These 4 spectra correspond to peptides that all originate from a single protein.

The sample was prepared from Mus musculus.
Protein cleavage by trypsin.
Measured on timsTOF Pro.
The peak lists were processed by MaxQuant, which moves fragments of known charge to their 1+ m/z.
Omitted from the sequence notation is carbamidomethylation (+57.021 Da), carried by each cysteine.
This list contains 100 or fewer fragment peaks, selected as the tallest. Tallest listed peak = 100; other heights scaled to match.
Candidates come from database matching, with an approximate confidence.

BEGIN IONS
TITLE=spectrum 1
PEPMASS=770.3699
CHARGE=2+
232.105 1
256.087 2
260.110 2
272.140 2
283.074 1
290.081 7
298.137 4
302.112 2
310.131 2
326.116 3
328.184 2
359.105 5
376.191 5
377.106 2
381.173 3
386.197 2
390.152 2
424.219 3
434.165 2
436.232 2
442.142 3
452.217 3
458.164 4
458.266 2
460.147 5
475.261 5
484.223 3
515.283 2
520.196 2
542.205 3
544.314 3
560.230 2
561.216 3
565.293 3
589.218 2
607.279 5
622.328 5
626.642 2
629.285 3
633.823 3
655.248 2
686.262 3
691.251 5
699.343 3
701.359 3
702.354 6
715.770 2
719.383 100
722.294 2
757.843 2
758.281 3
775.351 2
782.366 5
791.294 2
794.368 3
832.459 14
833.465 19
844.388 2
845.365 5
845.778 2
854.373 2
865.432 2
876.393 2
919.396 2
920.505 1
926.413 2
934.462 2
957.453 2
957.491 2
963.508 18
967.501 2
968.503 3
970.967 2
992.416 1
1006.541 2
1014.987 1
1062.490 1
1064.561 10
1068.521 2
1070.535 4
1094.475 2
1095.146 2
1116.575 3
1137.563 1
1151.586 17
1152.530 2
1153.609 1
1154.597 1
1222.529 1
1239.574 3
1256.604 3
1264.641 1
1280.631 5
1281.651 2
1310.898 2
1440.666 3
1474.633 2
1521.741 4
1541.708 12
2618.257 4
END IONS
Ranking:
1. VCESTMLPFVSNR [0.99]
Peak annotations: 376.191: y3 | 475.261: y4 | 622.328: y5 | 719.383: y6 | 832.459: y7 | 963.508: y8 | 1064.561: y9 | 1151.586: y10 | 1280.631: y11 | 1440.666: y12 | 260.110: b2 | 272.140: y2-NH3 | 702.354: y6-NH3 | 458.164: b4-H2O | 290.081: CE internal

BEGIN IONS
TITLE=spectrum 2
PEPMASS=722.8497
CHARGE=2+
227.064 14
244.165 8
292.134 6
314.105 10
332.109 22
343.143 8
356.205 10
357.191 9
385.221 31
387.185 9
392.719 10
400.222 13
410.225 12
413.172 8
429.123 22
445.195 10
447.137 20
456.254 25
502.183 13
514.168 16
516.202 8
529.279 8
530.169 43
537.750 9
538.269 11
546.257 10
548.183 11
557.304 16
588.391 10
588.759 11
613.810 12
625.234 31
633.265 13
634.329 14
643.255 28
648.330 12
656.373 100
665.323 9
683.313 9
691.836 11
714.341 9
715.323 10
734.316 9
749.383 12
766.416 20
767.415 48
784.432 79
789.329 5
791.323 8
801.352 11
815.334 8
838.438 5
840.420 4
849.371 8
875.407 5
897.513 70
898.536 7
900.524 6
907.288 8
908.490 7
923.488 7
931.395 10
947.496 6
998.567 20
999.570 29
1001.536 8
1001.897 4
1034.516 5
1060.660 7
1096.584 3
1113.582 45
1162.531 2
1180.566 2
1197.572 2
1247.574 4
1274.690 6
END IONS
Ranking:
1. DSEDTLQSLAHTK [0.99]
Peak annotations: 385.221: y3 | 456.254: y4 | 656.373: y6 | 784.432: y7 | 392.719: y7++ | 897.513: y8 | 998.567: y9 | 1113.582: y10 | 557.304: y10++ | 332.109: b3 | 447.137: b4 | 548.183: b5 | 789.329: b7 | 766.416: y7-H2O | 767.415: y7-NH3 | 429.123: b4-H2O | 530.169: b5-H2O | 643.255: b6-H2O | 714.341: parent-NH3++ | 400.222: QSLA internal

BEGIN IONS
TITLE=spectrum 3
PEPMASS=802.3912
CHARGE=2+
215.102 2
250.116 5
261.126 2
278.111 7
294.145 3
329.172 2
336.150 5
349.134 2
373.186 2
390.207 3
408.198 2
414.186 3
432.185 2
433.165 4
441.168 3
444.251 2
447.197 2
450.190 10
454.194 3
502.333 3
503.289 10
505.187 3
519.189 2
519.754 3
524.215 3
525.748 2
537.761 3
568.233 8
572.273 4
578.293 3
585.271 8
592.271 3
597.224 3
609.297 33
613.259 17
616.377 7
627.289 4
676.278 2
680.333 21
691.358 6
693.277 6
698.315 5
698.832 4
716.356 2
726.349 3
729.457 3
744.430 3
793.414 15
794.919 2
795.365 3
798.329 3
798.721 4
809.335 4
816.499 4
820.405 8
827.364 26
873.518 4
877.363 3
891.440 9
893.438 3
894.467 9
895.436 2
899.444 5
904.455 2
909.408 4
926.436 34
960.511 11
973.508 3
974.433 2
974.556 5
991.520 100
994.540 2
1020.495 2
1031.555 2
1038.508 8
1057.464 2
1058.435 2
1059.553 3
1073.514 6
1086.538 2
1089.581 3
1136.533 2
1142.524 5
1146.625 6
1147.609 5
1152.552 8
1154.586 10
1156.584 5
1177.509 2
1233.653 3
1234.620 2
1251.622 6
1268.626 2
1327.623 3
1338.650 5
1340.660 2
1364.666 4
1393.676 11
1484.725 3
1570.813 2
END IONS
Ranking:
1. TAYNYPTLAPYSSR [0.99]
Peak annotations: 609.297: y5 | 680.333: y6 | 793.414: y7 | 894.467: y8 | 991.520: y9 | 1154.586: y10 | 1268.626: y11 | 716.356: y12++ | 336.150: b3 | 450.190: b4 | 613.259: b5 | 592.271: y5-NH3 | 973.508: y9-H2O | 1484.725: y13-H2O | 432.185: b4-H2O | 433.165: b4-NH3 | 693.277: b6-NH3 | 250.116: YN-CO internal | 278.111: YN internal

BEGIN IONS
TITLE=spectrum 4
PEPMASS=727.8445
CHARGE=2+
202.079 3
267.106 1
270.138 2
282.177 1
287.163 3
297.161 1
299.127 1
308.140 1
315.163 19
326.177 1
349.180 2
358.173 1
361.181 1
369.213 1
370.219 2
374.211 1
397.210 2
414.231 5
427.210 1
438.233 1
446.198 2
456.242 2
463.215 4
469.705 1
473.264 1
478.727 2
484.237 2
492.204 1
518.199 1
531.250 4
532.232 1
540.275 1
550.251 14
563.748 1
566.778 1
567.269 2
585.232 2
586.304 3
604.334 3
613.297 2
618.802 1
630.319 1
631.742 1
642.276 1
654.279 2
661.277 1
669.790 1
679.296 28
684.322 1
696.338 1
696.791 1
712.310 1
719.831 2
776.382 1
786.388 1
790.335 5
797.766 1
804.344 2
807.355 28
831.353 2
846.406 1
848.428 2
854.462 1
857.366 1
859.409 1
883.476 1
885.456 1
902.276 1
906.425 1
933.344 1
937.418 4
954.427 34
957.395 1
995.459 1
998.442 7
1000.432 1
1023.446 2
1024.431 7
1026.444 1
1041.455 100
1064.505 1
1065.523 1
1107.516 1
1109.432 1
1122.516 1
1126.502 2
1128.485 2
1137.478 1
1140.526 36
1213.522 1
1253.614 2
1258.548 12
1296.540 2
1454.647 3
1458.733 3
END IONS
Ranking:
1. SNLVSFQESNSSR [0.99]
Peak annotations: 349.180: y3 | 463.215: y4 | 550.251: y5 | 679.296: y6 | 807.355: y7 | 954.427: y8 | 1041.455: y9 | 1140.526: y10 | 1253.614: y11 | 684.322: y12++ | 202.079: b2 | 315.163: b3 | 414.231: b4 | 776.382: b7 | 446.198: y4-NH3 | 532.232: y5-H2O | 661.277: y6-H2O | 790.335: y7-NH3 | 937.418: y8-NH3 | 1023.446: y9-H2O | 1024.431: y9-NH3 | 1122.516: y10-H2O | 618.802: y11-NH3++ | 297.161: b3-H2O | 397.210: b4-NH3 | 484.237: b5-NH3 | 630.319: b6-H2O | 492.204: SFQE internal

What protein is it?
Tektin-3 (Tekt3, Q6X6Z7).

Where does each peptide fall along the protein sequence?
TAYNYPTLAPYSSR (58-71), VCESTMLPFVSNR (75-87), SNLVSFQESNSSR (102-114), DSEDTLQSLAHTK (440-452).

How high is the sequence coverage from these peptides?
The peptides cover 53 of the 490 residues, i.e. 11%.